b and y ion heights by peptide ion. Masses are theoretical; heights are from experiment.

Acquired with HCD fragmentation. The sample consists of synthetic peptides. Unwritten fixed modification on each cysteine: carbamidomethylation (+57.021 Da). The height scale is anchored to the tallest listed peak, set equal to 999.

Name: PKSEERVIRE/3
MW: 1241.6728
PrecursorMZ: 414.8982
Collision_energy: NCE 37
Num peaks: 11
148.060 130 y1
226.155 50 b2
304.162 60 y2
336.711 290 y5(2+)
401.233 400 y6(2+)
417.246 90 y3
465.754 80 y7(2+)
509.270 839 y8(2+)
516.314 150 y4
573.317 999 y9(2+)
826.442 20 b7

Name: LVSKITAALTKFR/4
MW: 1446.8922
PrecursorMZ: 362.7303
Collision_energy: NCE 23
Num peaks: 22
175.119 10 y1
213.160 70 b2
276.169 50 y4(2+)
322.187 60 y2
332.711 30 y5(2+)
368.229 50 y6(2+)
383.577 110 y10(3+)
403.748 80 y7(2+)
412.587 999 y11(3+)
428.287 10 b4
445.610 999 y12(3+)
450.282 70 y3
454.272 260 y8(2+)
510.814 430 y9(2+)
551.330 130 y4
574.861 100 y10(2+)
618.377 130 y11(2+)
664.414 40 y5
735.451 30 y6
784.493 10 b8
806.488 30 y7
907.536 20 y8

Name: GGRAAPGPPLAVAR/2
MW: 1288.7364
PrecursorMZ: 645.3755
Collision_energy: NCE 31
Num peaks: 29
115.050 10 b2
175.119 519 y1
246.156 60 y2
271.151 290 b3
332.680 90 b8(2+)
342.188 90 b4
362.229 100 y7(2+)
381.206 180 b9(2+)
413.226 220 b5
416.262 40 y4
437.748 180 b10(2+)
439.266 280 y9(2+)
473.267 400 b11(2+)
474.785 60 y10(2+)
522.801 110 b12(2+)
558.320 20 b13(2+)
567.300 120 b7
588.354 40 y12(2+)
626.398 60 y6
664.353 30 b8
723.451 150 y7
780.473 100 y8
874.489 80 b10
877.525 999 y9
945.526 210 b11
948.562 200 y10
1019.600 350 y11
1044.595 120 b12
1115.632 290 b13

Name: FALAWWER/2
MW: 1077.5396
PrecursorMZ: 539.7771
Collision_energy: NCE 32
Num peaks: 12
175.119 150 y1
219.113 839 b2
304.162 60 y2
332.197 250 b3
338.664 60 y4(2+)
403.234 30 b4
430.724 20 y6(2+)
490.241 330 y3
676.320 819 y4
747.357 999 y5
860.441 949 y6
931.478 320 y7

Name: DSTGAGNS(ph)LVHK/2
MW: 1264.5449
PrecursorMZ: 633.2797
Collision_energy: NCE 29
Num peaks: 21
147.113 460 y1
203.066 270 b2
284.172 829 y2
304.114 40 b3
361.135 180 b4
383.240 250 y3
417.697 110 y7(2+)
432.173 280 b5
453.216 110 y8(2+)
481.726 519 y9(2+)
489.194 70 b6
496.324 130 y4
532.250 729 y10(2+)
603.237 30 b7
663.323 140 y5
777.365 110 y6
834.387 999 y7
905.424 400 y8
962.445 799 y9
1063.493 200 y10
1119.447 100 b11

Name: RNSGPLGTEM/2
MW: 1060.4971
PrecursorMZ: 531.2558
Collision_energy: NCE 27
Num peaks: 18
150.058 549 y1
256.632 120 b5(2+)
271.151 40 b2
279.101 240 y2
313.174 50 b6(2+)
341.685 60 b7(2+)
358.183 40 b3
380.149 70 y3
392.209 120 b8(2+)
415.205 180 b4
437.170 70 y4
456.730 50 b9(2+)
512.258 40 b5
625.342 999 b6
647.307 30 y6
682.363 559 b7
783.411 849 b8
912.453 889 b9

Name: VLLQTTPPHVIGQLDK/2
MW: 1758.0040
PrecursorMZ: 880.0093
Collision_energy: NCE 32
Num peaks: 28
147.113 70 y1
213.160 589 b2
262.140 110 y2
326.244 130 b3
375.224 80 y3
454.302 60 b4
455.261 30 y8(2+)
503.282 20 y4
503.788 30 y9(2+)
552.314 200 y10(2+)
555.350 30 b5
560.304 180 y5
602.838 30 y11(2+)
673.388 190 y6
717.391 30 y13(2+)
772.456 90 y7
773.933 60 y14(2+)
830.475 30 y15(2+)
909.515 190 y8
987.562 40 b9
1006.568 170 y9
1086.631 80 b10
1103.621 999 y10
1199.715 30 b11
1204.668 190 y11
1305.716 200 y12
1433.775 50 y13
1546.859 40 y14

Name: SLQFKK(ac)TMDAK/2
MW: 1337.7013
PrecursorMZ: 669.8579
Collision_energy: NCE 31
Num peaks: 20
147.113 360 y1
201.123 559 b2
218.150 999 y2
329.182 440 b3
333.177 190 y3
464.217 100 y4
476.250 110 b4
505.771 110 y8(2+)
561.287 589 b9(2+)
565.265 280 y5
569.800 250 y9(2+)
604.345 30 b5
626.342 130 y10(2+)
735.371 460 y6
774.451 170 b6
863.466 450 y7
1010.534 779 y8
1121.566 420 b9
1138.593 360 y9
1192.603 70 b10

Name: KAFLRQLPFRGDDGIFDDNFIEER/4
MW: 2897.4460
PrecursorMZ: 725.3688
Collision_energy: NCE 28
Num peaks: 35
175.119 140 y1
200.139 20 b2
273.648 30 y4(2+)
304.162 190 y2
347.182 20 y5(2+)
429.271 30 b7(2+)
433.204 500 y3
515.616 30 b13(3+)
519.230 20 y8(2+)
534.623 60 b14(3+)
546.288 669 y4
572.318 50 b15(3+)
592.765 70 y9(2+)
621.341 20 b16(3+)
659.683 140 b17(3+)
693.357 330 y5
698.025 150 b18(3+)
715.407 60 b12(2+)
736.039 60 b19(3+)
772.920 150 b13(2+)
785.062 70 b20(3+)
801.431 619 b14(2+)
807.400 190 y6
857.973 999 b15(2+)
900.445 30 y22(3+)
922.427 130 y7
924.124 100 y23(3+)
931.507 210 b16(2+)
989.021 140 b17(2+)
1021.466 40 y17(2+)
1037.453 200 y8
1046.534 170 b18(2+)
1103.556 210 b19(2+)
1177.090 50 b20(2+)
1184.522 60 y9

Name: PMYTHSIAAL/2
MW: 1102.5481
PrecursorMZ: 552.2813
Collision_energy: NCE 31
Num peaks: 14
132.102 470 y1
203.139 160 y2
229.101 100 b2
315.639 190 b5(2+)
359.155 999 b6(2+)
415.697 360 b7(2+)
451.215 579 b8(2+)
486.734 170 b9(2+)
630.270 170 b5
717.302 300 b6
830.387 150 b7
875.462 200 y8
901.424 240 b8
1006.503 110 y9